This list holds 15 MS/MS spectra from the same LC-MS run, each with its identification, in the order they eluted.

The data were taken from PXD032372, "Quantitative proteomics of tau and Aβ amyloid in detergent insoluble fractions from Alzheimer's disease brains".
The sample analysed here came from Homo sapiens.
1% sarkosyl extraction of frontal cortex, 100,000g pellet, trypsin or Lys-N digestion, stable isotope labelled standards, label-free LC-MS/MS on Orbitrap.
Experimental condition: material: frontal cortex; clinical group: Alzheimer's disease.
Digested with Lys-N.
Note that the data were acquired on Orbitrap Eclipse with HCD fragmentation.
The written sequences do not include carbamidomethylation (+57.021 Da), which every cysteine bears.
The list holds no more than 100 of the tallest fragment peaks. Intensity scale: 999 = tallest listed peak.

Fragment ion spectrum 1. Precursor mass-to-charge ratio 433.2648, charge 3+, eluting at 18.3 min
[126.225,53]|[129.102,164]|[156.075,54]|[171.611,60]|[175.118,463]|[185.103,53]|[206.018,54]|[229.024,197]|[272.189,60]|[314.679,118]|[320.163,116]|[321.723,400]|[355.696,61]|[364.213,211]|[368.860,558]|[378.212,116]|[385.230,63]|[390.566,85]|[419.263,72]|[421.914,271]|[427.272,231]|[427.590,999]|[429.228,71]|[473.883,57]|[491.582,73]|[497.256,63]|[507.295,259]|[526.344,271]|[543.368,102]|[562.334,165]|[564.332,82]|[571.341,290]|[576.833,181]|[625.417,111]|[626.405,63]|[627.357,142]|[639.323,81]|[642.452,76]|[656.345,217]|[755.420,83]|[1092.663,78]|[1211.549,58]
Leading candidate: KRNQEVVLRR (90%)
PTMs: none | Monoisotopic mass: 1296.7739 Da | Intensity explained: 56% | Protein match: Kinesin-like protein KIF21A (KIF21A, Q7Z4S6) | Precursor neutral mass: 1296.773 Da
Peak labels:
| m/z | ion |
|---|---|
| 175.12 | y1 |
| 272.19 | y4 2+ |
| 320.16 | b5-NH3 2+ |
| 321.72 | y5 2+ |
| 378.21 | b6 2+ |
| 390.57 | y9 3+ |
| 427.27 | y3-NH3 |
| 427.59 | p-NH3 3+ |
| 507.30 | y8 2+ |
| 526.34 | y4-NH3 |
| 543.37 | y4 |
| 562.33 | b9 2+ |
| 576.83 | y9-NH3 2+ |
| 625.42 | y5-NH3 |
| 639.32 | b5-NH3 |
| 656.35 | b5 |
| 755.42 | b6 |

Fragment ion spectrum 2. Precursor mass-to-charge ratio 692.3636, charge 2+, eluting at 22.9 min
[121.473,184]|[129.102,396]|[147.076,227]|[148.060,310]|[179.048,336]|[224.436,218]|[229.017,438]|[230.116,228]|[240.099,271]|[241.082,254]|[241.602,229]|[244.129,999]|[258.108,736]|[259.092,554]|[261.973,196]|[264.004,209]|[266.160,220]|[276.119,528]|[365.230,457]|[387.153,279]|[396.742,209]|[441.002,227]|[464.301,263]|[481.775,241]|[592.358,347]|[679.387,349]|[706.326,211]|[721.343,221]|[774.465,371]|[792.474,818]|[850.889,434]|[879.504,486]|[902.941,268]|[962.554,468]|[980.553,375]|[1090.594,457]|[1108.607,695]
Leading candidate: KHVVQSISTQQE (99%)
PTMs: none | Monoisotopic mass: 1382.7154 Da | Intensity explained: 58% | Protein match: ATP synthase peripheral stalk subunit b, mitochondrial (ATP5PB, P24539) | Precursor neutral mass: 1382.713 Da
Peak labels:
| m/z | ion |
|---|---|
| 148.06 | y1 |
| 230.12 | internal-TQ |
| 258.11 | y2-H2O |
| 259.09 | y2-NH3 |
| 266.16 | b2 |
| 276.12 | y2 |
| 365.23 | b3 |
| 387.15 | y3-NH3 |
| 396.74 | b7 2+ |
| 464.30 | b4 |
| 481.78 | b9-H2O 2+ |
| 592.36 | b5 |
| 679.39 | b6 |
| 774.47 | b7-H2O |
| 792.47 | b7 |
| 879.50 | b8 |
| 980.55 | b9 |
| 1090.59 | b10-H2O |
| 1108.61 | b10 |

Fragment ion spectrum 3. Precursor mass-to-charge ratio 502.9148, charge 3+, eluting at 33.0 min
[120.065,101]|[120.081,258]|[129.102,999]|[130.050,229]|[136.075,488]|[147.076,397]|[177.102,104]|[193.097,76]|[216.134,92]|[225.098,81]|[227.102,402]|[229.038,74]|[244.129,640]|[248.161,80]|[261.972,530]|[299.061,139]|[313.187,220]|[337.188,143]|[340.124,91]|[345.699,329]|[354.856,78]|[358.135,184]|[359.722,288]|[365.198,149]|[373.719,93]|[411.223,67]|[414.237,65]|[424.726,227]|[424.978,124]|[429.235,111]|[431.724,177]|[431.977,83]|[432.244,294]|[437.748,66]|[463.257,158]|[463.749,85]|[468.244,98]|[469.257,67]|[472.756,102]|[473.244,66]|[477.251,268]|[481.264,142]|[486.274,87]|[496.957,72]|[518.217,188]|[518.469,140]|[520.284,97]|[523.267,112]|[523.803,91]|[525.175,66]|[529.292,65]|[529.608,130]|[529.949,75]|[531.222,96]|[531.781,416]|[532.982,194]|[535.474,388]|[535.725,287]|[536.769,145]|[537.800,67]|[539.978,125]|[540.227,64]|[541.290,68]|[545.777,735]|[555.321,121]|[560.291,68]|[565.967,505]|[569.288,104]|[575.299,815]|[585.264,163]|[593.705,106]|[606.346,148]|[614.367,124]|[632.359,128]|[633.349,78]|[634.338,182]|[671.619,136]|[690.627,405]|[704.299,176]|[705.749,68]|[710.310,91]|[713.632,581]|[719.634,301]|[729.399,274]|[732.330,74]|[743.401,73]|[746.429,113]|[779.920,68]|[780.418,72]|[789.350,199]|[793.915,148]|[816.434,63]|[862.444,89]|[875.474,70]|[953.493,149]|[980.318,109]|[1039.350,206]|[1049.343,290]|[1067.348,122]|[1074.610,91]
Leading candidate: KKGPSGYGFNLHSD (90%)
PTMs: none | Monoisotopic mass: 1505.7263 Da | Intensity explained: 14% | Protein match: Na(+)/H(+) exchange regulatory cofactor NHE-RF1 (NHERF1, O14745) | Precursor neutral mass: 1505.723 Da
Peak labels:
| m/z | ion |
|---|---|
| 120.08 | imm F |
| 129.10 | b2 2+ |
| 136.08 | imm Y |
| 340.12 | y3-H2O |
| 358.14 | y3 |
| 540.23 | y10-NH3 2+ |
| 555.32 | b6 |
| 585.26 | y5 |
| 732.33 | y6 |
| 789.35 | y7 |

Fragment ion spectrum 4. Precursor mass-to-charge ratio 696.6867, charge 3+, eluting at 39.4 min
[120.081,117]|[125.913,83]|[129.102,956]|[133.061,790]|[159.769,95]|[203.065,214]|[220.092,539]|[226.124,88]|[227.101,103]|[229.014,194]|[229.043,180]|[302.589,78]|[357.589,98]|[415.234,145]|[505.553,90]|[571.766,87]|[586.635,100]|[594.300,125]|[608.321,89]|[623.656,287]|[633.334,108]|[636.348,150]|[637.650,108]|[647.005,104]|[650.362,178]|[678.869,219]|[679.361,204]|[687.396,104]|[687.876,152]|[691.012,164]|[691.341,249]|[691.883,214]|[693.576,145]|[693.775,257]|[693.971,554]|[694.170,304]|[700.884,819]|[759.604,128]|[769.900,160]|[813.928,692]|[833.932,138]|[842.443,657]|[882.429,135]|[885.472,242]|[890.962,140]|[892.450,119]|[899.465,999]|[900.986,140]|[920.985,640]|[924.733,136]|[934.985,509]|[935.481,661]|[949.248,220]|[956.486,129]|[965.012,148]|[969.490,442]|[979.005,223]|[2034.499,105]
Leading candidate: KSSRERPPTFLTPEGNASN (90%)
PTMs: none | Monoisotopic mass: 2087.0396 Da | Intensity explained: 49% | Protein match: Neuronal cell adhesion molecule (NRCAM, Q92823) | Precursor neutral mass: 2087.038 Da
Peak labels:
| m/z | ion |
|---|---|
| 120.08 | imm F |
| 133.06 | y1 |
| 203.07 | y2-NH3 |
| 220.09 | y2 |
| 227.10 | internal-PE |
| 650.36 | b11 2+ |
| 691.01 | p-NH3 3+ |
| 691.34 | p-NH3 3+ M+1 |
| 691.88 | b12-H2O 2+ |
| 700.88 | b12 2+ |
| 813.93 | b14 2+ |
| 833.93 | b15-NH3 2+ |
| 842.44 | b15 2+ |
| 899.47 | b16 2+ |
| 934.99 | b17 2+ |
| 935.48 | b17 2+ M+1 |
| 969.49 | b18-H2O 2+ |

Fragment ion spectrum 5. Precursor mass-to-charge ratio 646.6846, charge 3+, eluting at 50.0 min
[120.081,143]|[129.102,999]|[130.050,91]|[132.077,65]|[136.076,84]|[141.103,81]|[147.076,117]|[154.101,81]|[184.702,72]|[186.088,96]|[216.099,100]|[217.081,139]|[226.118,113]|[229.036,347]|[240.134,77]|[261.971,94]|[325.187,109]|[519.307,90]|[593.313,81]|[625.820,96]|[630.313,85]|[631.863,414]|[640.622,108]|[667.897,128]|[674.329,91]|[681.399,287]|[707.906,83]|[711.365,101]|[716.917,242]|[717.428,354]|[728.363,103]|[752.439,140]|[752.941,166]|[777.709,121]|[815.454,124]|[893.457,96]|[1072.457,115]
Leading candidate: KEAPLQRLTPQVAASGGQS (90%)
PTMs: none | Monoisotopic mass: 1937.0330 Da | Intensity explained: 34% | Protein match: Serine/threonine-protein phosphatase 2A 56 kDa regulatory subunit beta isoform (PPP2R5B, Q15173) | Precursor neutral mass: 1937.032 Da
Peak labels:
| m/z | ion |
|---|---|
| 216.10 | y2-H2O |
| 217.08 | y2-NH3 |
| 240.13 | b2-H2O |
| 325.19 | b6-H2O 2+ |
| 519.31 | b9 2+ |
| 631.86 | b11 2+ |
| 681.40 | b12 2+ |
| 707.91 | b13-H2O 2+ |
| 716.92 | b13 2+ |
| 752.44 | b14 2+ |
| 752.94 | b14 2+ M+1 |
| 815.45 | b16-H2O 2+ |

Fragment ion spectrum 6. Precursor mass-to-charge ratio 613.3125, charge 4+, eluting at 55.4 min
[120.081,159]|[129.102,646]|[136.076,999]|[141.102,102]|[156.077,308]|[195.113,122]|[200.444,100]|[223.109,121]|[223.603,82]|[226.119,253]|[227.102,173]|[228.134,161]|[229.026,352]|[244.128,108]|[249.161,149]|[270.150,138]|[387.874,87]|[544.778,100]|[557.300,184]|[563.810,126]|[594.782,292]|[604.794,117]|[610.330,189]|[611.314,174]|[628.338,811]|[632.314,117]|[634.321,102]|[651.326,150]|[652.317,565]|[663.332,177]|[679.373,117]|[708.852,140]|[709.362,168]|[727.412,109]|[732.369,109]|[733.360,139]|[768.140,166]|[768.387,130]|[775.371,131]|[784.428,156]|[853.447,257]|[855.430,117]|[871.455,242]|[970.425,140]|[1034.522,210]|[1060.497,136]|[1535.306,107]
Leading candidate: KGVNTGAVGSYIYDRDPEGKVQP (90%)
PTMs: none | Monoisotopic mass: 2449.2238 Da | Intensity explained: 50% | Protein match: Cysteine-rich protein 2 (CRIP2, P52943) | Precursor neutral mass: 2449.221 Da
Peak labels:
| m/z | ion |
|---|---|
| 136.08 | imm Y |
| 226.12 | y2-H2O |
| 227.10 | y2-NH3 |
| 228.13 | internal-VQ |
| 244.13 | y2 |
| 270.15 | b6-H2O 2+ |
| 557.30 | b6 |
| 610.33 | b7-H2O |
| 611.31 | b7-NH3 |
| 628.34 | b7 |
| 652.32 | y11 2+ |
| 708.85 | y12 2+ |
| 727.41 | b8 |
| 784.43 | b9 |
| 853.45 | b10-H2O |
| 871.46 | b10 |
| 1034.52 | b11 |

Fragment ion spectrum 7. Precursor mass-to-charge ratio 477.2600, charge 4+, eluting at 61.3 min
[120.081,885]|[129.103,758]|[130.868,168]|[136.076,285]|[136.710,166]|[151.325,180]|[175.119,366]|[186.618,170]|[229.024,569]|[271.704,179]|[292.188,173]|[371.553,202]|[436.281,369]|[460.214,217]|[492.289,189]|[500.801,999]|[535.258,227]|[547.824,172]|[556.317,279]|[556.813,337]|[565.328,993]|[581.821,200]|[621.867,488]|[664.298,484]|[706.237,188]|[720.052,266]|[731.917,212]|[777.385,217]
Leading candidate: KSM[+15.9949]TAELEELASIRRR (90%)
PTMs: oxidation on M3 | Monoisotopic mass: 1905.0102 Da | Intensity explained: 52% | Protein match: SH3 and multiple ankyrin repeat domains protein 3 (SHANK3, Q9BYB0) | Precursor neutral mass: 1905.011 Da
Peak labels:
| m/z | ion |
|---|---|
| 175.12 | y1 |
| 292.19 | y4-NH3 2+ |
| 436.28 | y7 2+ |
| 492.29 | y8-NH3 2+ |
| 500.80 | y8 2+ |
| 535.26 | b5 |
| 556.32 | y9-H2O 2+ |
| 556.81 | y9-NH3 2+ |
| 565.33 | y9 2+ |
| 621.87 | y10 2+ |
| 664.30 | b6 |
| 777.39 | b7 |

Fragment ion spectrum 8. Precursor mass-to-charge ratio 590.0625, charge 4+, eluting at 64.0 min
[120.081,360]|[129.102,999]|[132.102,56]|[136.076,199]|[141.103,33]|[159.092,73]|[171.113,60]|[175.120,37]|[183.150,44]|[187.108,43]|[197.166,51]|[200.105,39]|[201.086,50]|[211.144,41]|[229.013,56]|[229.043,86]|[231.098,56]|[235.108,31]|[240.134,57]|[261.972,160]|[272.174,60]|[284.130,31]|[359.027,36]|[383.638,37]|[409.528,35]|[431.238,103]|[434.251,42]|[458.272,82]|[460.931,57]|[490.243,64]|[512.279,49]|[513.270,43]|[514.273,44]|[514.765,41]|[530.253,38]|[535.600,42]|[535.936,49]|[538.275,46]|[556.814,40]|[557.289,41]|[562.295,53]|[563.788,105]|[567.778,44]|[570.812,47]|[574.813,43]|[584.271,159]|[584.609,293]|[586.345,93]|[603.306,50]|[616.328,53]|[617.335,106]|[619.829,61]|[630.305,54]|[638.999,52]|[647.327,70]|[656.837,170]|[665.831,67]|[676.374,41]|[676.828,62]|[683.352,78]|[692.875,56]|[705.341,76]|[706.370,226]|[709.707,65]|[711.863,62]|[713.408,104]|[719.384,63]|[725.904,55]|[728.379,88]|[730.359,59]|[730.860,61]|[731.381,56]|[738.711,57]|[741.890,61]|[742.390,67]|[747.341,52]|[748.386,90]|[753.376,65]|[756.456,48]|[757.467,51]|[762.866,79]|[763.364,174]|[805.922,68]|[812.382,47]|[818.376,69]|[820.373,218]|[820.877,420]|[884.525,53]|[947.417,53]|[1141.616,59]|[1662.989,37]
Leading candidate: KWKPPM[+15.9949]IDNPSYQGIWKPR (90%)
PTMs: oxidation on M6 | Monoisotopic mass: 2356.2150 Da | Intensity explained: 14% | Protein match: Calnexin (CANX, P27824) | Precursor neutral mass: 2356.221 Da
Peak labels:
| m/z | ion |
|---|---|
| 136.08 | imm Y |
| 159.09 | imm W |
| 175.12 | y1 |
| 272.17 | y2 |
| 434.25 | y7-NH3 2+ |
| 563.79 | b9 2+ |
| 586.35 | y4 |
| 603.31 | b10-H2O 2+ |
| 616.33 | y10 2+ |
| 639.00 | y16 3+ |
| 647.33 | b11-NH3 2+ |
| 728.38 | b18 3+ |
| 730.86 | y12 2+ |
| 756.46 | y6 |
| 884.53 | y7 |

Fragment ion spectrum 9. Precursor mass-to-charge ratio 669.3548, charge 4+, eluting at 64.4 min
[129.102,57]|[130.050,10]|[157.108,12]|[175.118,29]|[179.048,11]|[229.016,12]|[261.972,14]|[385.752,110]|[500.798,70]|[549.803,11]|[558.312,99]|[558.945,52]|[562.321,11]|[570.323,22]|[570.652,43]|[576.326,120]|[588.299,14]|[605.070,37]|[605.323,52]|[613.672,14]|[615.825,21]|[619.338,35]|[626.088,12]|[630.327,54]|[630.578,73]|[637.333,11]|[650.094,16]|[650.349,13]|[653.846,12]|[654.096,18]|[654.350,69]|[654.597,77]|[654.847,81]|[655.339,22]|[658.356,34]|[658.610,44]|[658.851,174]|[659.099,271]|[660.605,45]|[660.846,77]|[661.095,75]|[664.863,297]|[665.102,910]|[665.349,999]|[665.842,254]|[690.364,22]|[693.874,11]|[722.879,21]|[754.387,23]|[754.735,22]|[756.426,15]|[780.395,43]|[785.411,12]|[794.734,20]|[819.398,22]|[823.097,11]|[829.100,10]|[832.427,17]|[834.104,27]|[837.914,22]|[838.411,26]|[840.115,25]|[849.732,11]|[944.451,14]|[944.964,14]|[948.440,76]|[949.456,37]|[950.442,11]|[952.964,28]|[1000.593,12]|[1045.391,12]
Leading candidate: KERFEEEARLRDDTEAAIRALR (99%)
PTMs: none | Monoisotopic mass: 2673.3947 Da | Intensity explained: 64% | Protein match: Neurofilament medium polypeptide (NEFM, P07197) | Precursor neutral mass: 2673.390 Da
Peak labels:
| m/z | ion |
|---|---|
| 157.11 | y1-H2O |
| 175.12 | y1 |
| 385.75 | y7 2+ |
| 500.80 | y9 2+ |
| 549.80 | y10-NH3 2+ |
| 558.31 | y10 2+ |
| 558.95 | b13 3+ |
| 576.33 | y15 3+ |
| 588.30 | b9 2+ |
| 605.07 | y20 4+ |
| 605.32 | y20 4+ M+1 |
| 615.83 | y11 2+ |
| 619.34 | y16 3+ |
| 637.33 | y21 4+ |
| 664.86 | p-H2O 4+ |
| 665.10 | p-NH3 4+ |
| 665.35 | p-NH3 4+ M+1 |
| 690.36 | b5 |
| 693.87 | y12 2+ |
| 722.88 | b11 2+ |
| 754.39 | y19 3+ |
| 780.40 | b12 2+ |
| 819.40 | b6 |
| 834.10 | b21 3+ |
| 837.91 | b13 2+ |
| 838.41 | b13 2+ M+1 |
| 944.45 | b15-NH3 2+ |
| 948.44 | b7 |
| 952.96 | b15 2+ |
| 1000.59 | y9 |

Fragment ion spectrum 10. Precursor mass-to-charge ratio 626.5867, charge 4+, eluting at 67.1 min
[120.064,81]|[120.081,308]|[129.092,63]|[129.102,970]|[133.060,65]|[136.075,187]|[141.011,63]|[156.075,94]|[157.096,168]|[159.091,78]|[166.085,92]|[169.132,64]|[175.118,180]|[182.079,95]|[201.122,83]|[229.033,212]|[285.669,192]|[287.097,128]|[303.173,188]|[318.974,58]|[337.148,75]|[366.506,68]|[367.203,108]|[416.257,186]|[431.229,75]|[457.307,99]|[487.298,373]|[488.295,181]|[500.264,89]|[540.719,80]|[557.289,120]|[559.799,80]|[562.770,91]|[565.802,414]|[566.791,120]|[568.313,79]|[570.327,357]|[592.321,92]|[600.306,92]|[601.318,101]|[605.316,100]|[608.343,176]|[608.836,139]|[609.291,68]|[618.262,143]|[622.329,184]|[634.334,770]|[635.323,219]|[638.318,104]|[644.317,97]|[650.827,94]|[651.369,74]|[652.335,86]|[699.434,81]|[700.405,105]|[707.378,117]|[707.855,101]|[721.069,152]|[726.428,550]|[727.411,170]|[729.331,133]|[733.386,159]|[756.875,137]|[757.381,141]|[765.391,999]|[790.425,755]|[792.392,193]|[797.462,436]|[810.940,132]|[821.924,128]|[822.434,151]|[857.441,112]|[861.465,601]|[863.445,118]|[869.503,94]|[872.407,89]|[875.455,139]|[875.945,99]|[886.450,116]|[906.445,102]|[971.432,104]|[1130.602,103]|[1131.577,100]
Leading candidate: KTKVIESTQDLGNDLAGVM[+15.9949]ALQR (99%)
PTMs: oxidation on M19 | Monoisotopic mass: 2502.3112 Da | Intensity explained: 45% | Protein match: Spectrin beta chain, non-erythrocytic 1 (SPTBN1, Q01082) | Precursor neutral mass: 2502.318 Da
Peak labels:
| m/z | ion |
|---|---|
| 175.12 | y1 |
| 287.10 | internal-GND |
| 303.17 | y2 |
| 367.20 | y6 2+ |
| 416.26 | y3 |
| 431.23 | y8 2+ |
| 457.31 | b4 |
| 487.30 | y4 |
| 557.29 | b10-NH3 2+ |
| 565.80 | b10 2+ |
| 622.33 | p-NH3 4+ |
| 634.33 | y5 |
| 699.43 | b6 |
| 733.39 | y6 |
| 756.88 | b14-NH3 2+ |
| 757.38 | b14-NH3 2+ M+1 |
| 765.39 | b14 2+ |
| 790.43 | y7 |
| 792.39 | y22 3+ |
| 797.46 | y8-CH4SO |
| 821.92 | b15 2+ |
| 857.44 | b16 2+ |
| 861.47 | y8 |
| 869.50 | b8-H2O |
| 1130.60 | b10 |

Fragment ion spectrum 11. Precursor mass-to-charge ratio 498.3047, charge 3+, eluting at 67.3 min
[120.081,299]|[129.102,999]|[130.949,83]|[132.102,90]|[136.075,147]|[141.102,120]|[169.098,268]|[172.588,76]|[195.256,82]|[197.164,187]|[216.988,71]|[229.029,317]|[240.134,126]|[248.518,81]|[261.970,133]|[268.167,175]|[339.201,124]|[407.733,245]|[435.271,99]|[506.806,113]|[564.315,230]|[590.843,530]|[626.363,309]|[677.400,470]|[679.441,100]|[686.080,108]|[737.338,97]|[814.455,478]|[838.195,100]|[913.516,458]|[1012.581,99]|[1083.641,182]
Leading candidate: KIAPAVVHIELFR (99%)
PTMs: none | Monoisotopic mass: 1491.8926 Da | Intensity explained: 63% | Protein match: Serine protease HTRA1 (HTRA1, Q92743) | Precursor neutral mass: 1491.892 Da
Peak labels:
| m/z | ion |
|---|---|
| 120.08 | imm F |
| 141.10 | internal-AP-CO |
| 169.10 | internal-AP |
| 240.13 | internal-APA |
| 268.17 | internal-PAV |
| 339.20 | y5 2+ |
| 407.73 | y6 2+ |
| 435.27 | y3 |
| 506.81 | y8 2+ |
| 564.32 | y4 |
| 590.84 | y10 2+ |
| 626.36 | y11 2+ |
| 677.40 | y5 |
| 679.44 | b7 |
| 814.46 | y6 |
| 913.52 | y7 |
| 1012.58 | y8 |
| 1083.64 | y9 |

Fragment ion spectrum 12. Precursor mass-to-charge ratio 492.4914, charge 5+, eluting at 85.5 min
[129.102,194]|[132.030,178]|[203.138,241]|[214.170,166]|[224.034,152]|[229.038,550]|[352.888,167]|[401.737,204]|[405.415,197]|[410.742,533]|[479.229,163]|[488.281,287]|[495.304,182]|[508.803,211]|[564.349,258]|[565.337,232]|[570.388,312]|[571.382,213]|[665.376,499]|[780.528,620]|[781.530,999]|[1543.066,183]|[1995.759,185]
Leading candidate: KRHPSTLPVISDARSVLLEAIR (90%)
PTMs: none | Monoisotopic mass: 2457.4180 Da | Intensity explained: 31% | Protein match: Actin-binding protein WASF1 (WASF1, Q92558) | Precursor neutral mass: 2457.421 Da
Peak labels:
| m/z | ion |
|---|---|
| 352.89 | y9 3+ |
| 401.74 | b7-H2O 2+ |
| 410.74 | b7 2+ |
| 488.28 | y4 |
| 508.80 | b9 2+ |
| 564.35 | y10 2+ |
| 665.38 | y12 2+ |

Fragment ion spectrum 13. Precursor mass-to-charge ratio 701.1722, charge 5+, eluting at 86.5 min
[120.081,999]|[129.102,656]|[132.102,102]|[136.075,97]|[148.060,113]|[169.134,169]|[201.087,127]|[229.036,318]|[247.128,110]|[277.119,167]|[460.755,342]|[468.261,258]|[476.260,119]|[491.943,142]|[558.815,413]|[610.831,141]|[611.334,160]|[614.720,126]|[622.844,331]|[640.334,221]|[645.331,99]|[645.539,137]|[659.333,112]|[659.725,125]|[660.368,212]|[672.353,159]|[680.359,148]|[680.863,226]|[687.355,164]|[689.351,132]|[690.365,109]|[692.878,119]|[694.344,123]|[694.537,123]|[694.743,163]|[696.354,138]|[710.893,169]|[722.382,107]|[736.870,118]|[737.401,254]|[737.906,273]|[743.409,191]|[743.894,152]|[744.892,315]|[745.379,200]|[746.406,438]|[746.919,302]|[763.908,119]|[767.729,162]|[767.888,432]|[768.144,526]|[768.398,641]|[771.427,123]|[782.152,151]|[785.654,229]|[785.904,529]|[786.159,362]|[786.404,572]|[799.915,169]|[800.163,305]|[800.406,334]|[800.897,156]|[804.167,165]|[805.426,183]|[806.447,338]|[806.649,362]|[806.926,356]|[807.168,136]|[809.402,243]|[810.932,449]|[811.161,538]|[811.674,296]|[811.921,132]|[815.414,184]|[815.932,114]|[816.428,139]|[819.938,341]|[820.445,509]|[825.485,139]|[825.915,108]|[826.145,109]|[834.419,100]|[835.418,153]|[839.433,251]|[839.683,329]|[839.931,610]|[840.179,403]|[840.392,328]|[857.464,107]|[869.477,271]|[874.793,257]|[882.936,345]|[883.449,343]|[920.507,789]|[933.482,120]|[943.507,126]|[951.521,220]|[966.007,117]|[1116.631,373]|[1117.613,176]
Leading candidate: KHKSEVEIPATVTAFVFEEDGAPVPALRQHAQ (90%)
PTMs: none | Monoisotopic mass: 3500.8052 Da | Intensity explained: 35% | Protein match: Beta-adducin (ADD2, P35612) | Precursor neutral mass: 3500.825 Da
Peak labels:
| m/z | ion |
|---|---|
| 120.08 | imm F |
| 201.09 | y2-NH3 |
| 460.76 | y8 2+ |
| 476.26 | b8 2+ |
| 558.82 | y10 2+ |
| 610.83 | b11 2+ |
| 611.33 | b11 2+ M+1 |
| 622.84 | y12 2+ |
| 660.37 | b12 2+ |
| 680.36 | y13 2+ |
| 680.86 | y13 2+ M+1 |
| 710.89 | b13 2+ |
| 737.40 | b14-H2O 2+ |
| 737.91 | b14-NH3 2+ |
| 744.89 | y14 2+ |
| 746.41 | b14 2+ |
| 800.41 | y15-H2O 2+ |
| 800.90 | y15-NH3 2+ |
| 809.40 | y15 2+ |
| 810.93 | b15-H2O 2+ |
| 819.94 | b15 2+ |
| 820.45 | b15 2+ M+1 |
| 869.48 | b16 2+ |
| 882.94 | y16 2+ |
| 920.51 | y8 |
| 951.52 | b8 |
| 1116.63 | y10 |

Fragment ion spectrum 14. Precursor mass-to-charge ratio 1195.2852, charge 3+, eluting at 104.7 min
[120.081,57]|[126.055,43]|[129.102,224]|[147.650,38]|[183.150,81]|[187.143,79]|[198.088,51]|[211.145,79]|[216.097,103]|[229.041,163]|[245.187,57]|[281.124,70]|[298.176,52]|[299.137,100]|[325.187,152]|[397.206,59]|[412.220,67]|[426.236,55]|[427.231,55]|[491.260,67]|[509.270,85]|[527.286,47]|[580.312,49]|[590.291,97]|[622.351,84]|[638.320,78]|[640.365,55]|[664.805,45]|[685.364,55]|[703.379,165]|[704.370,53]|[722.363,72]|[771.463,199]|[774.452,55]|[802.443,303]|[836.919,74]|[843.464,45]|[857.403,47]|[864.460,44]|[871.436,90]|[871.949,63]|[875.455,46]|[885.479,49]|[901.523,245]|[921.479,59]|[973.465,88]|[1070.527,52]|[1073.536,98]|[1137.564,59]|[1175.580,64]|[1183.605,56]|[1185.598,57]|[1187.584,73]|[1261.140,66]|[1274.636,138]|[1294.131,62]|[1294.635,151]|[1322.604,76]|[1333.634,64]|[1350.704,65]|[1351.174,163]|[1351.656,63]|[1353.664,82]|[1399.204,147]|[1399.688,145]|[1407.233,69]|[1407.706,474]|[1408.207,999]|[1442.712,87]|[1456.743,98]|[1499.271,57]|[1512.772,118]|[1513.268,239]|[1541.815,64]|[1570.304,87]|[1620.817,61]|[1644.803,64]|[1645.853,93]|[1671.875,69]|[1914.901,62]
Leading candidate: KCSTLLVVGDNSPAVEAVVECNSRLNPINTTLL (90%)
PTMs: only the fixed ones | Monoisotopic mass: 3582.8386 Da | Intensity explained: 21% | Protein match: Protein NDRG3 (NDRG3, Q9UGV2) | Precursor neutral mass: 3582.834 Da
Peak labels:
| m/z | ion |
|---|---|
| 245.19 | y2 |
| 590.29 | b5 |
| 685.36 | b6-H2O |
| 703.38 | b6 |
| 771.46 | y7 |
| 774.45 | a7 |
| 802.44 | b7 |
| 871.44 | b17 2+ |
| 901.52 | b8 |
| 1274.64 | b12 |
| 1333.63 | y25-NH3 2+ |
| 1353.66 | b13-H2O |
| 1442.71 | b14 |
| 1541.82 | b15 |

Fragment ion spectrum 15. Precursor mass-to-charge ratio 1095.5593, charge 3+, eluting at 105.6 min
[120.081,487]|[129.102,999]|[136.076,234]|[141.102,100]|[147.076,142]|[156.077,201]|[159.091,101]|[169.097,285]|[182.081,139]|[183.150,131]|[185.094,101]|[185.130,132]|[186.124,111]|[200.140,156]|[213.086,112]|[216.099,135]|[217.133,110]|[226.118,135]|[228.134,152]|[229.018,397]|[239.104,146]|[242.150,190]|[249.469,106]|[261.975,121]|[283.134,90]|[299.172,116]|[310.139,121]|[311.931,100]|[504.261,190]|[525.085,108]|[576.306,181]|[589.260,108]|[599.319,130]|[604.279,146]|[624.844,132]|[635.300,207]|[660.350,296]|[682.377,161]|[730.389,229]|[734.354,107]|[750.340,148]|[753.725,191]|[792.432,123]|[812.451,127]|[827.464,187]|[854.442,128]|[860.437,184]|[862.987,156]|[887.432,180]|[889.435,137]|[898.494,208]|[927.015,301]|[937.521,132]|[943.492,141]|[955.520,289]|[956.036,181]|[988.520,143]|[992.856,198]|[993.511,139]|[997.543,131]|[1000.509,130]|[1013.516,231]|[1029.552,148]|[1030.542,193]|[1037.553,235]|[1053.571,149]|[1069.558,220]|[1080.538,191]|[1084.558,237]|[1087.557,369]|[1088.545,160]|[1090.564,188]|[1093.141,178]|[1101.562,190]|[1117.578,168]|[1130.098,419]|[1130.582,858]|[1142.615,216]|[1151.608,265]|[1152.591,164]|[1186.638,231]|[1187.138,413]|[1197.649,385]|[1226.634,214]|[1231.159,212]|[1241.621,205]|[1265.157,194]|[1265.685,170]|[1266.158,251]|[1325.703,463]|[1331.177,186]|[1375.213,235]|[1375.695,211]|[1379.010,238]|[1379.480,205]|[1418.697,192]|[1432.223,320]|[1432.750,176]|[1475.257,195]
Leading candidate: KTTVLAMDQVPRVTIAQGYDALSSMANIAGY (90%)
PTMs: none | Monoisotopic mass: 3283.6581 Da | Intensity explained: 17% | Protein match: NAD(P) transhydrogenase, mitochondrial (NNT, Q13423) | Precursor neutral mass: 3283.656 Da
Peak labels:
| m/z | ion |
|---|---|
| 136.08 | imm Y |
| 182.08 | y1 |
| 239.10 | y2 |
| 310.14 | y3 |
| 827.46 | b15 2+ |
| 862.99 | b16 2+ |
| 927.02 | b17 2+ |
| 955.52 | b18 2+ |
| 988.52 | b9 |
| 1069.56 | b10-H2O |
| 1090.56 | y21-H2O 2+ |
| 1130.10 | b21 2+ |
| 1186.64 | b22 2+ |
| 1187.14 | b22 2+ M+1 |
| 1265.16 | b24-NH3 2+ |